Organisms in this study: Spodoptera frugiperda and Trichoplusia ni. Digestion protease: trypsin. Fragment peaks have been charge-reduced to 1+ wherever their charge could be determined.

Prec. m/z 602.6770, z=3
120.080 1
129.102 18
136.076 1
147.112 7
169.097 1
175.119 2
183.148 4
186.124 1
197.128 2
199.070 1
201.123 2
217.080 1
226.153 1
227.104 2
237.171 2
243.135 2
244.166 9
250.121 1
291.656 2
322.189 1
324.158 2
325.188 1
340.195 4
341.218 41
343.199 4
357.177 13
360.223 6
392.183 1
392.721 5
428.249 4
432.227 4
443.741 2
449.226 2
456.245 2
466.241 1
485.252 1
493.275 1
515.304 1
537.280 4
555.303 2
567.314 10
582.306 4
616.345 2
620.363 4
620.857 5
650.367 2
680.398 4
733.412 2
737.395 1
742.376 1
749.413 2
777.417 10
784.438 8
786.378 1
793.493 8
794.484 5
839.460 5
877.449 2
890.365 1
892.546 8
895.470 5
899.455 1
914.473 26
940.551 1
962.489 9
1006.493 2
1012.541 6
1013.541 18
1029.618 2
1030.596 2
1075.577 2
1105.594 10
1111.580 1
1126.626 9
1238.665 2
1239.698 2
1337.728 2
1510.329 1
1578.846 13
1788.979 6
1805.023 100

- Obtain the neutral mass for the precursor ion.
  1805.009 Da; that is (m/z − 1.00728) times 3.

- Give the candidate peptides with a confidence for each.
  1) KVDTYGLHVLLPEPPK: confident, 99%

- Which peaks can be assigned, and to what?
  m/z 147.11: y1
m/z 244.17: y2
m/z 341.22: y3
m/z 567.31: y5
m/z 680.40: y6
m/z 793.49: y7
m/z 892.55: y8
m/z 1029.62: y9
m/z 515.30: y9^2+
m/z 1578.85: y14
m/z 839.46: y15^2+
m/z 343.20: b3
m/z 777.42: b7
m/z 914.47: b8
m/z 1013.54: b9
m/z 1126.63: b10
m/z 1239.70: b11
m/z 620.36: b11^2+
m/z 733.41: b13^2+
m/z 129.10: y1-H2O
m/z 226.15: y2-H2O
m/z 325.19: b3-H2O
m/z 324.16: b6-NH3^2+
m/z 449.23: b8-NH3^2+
m/z 555.30: b10-NH3^2+
m/z 199.07: internal DT-H2O
m/z 217.08: internal DT
m/z 227.10: internal PE
m/z 136.08: Imm-Y